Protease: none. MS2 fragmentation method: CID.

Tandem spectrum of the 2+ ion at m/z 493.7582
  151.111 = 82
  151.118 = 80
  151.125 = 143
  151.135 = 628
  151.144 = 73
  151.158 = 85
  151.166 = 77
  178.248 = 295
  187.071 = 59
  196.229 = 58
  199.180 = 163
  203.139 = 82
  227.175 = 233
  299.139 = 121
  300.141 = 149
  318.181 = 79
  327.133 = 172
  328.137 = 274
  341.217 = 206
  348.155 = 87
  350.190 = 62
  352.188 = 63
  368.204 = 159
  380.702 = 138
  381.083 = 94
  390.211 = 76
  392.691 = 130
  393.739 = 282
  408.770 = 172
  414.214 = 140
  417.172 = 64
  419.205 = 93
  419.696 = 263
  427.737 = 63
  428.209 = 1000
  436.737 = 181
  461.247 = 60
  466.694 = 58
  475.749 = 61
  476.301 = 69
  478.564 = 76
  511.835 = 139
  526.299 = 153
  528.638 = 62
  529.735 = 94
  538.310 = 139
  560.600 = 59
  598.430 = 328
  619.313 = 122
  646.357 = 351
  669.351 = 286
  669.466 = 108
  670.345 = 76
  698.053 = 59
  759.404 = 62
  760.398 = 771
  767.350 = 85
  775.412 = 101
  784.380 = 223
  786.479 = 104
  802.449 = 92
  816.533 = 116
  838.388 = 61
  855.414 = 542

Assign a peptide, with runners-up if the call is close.
  NPRIGMDAL, 99%

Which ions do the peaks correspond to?
y2 (203.139), b3-18 (350.190), b3 (368.204), b7(2+) (392.691), b8-18(2+) (419.205), b8-17(2+) (419.696), b8(2+) (428.209), y8(2+) (436.737), b5 (538.310), y6 (619.313), b6 (669.351), b7-17 (767.350), y7 (775.412), b7 (784.380), b8-17 (838.388), b8 (855.414)

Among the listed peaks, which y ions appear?
y2, y6, y7 and y8.

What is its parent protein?
Pre-mRNA-splicing factor ATP-dependent RNA helicase PRP16 (DHX38, Q92620), residues 832 to 840.